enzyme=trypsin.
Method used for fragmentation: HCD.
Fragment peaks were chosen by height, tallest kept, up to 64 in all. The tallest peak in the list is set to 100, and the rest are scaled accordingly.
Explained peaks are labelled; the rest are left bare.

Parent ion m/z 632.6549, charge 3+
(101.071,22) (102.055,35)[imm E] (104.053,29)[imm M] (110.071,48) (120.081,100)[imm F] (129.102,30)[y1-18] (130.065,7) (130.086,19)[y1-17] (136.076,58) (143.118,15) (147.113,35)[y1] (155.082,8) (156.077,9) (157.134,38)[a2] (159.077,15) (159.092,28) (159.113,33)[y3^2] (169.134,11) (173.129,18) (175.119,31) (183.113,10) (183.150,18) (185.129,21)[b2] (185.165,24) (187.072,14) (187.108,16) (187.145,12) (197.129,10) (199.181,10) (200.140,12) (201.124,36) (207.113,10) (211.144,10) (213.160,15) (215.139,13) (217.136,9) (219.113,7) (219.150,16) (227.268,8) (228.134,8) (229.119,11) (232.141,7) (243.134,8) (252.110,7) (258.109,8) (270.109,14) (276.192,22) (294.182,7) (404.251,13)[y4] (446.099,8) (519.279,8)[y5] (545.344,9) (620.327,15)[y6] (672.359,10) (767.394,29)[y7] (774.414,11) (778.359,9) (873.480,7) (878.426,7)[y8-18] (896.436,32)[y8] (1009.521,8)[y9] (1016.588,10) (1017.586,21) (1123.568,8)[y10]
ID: ALMATEGVNIEFTDSGIK (confidence 99%)
Explained intensity: 40% | Bond coverage: 10 of 17 | Neutral mass: 1894.943 Da | Residues the ladder does not order: A1-L2, M3-V8, G16-I17